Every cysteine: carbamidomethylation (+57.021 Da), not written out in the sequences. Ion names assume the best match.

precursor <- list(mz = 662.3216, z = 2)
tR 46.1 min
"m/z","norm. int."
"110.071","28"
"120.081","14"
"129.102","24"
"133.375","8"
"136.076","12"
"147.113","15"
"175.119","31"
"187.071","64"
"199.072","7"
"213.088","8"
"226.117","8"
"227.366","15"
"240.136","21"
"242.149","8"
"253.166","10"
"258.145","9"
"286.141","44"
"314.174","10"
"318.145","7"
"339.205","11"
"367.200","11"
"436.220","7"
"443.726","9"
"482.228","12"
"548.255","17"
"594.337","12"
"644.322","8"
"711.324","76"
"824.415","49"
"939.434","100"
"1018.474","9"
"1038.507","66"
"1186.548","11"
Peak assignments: 175.119 y1 +R, 548.255 y4 +NCV, 711.324 y5 +Y, 824.415 y6 +I, 939.434 y7 +D, 1038.507 y8 +V, 187.071 b2 +EG, 286.141 b3 +V, 367.200 b4-H2O, 482.228 b5-H2O, 258.145 a3, 314.174 int. VVD, 136.076 imm. Y
Call: EGVVDIYNCVR
Match probability: 99%
Calculated mass: 1322.6289 Da; Matched intensity: 68%; Bonds covered: 7 of 10; Protein match: Receptor-type tyrosine-protein phosphatase mu (PTPRM, P28827); Taxon: Homo sapiens; Neutral mass: 1322.629 Da; Order not fixed by the main ion series: E1-G2, N8-V10

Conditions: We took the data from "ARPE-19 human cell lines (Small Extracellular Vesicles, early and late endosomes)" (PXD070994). Biological source: Homo sapiens. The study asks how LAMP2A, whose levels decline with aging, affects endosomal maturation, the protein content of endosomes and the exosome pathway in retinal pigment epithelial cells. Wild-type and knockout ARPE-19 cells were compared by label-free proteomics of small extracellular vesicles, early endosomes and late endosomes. Recorded for this sample: strain: ARPE-19; material: small extracellular vesicles. Proteins were subjected to digestion with trypsin. Instrument | Q Exactive HF.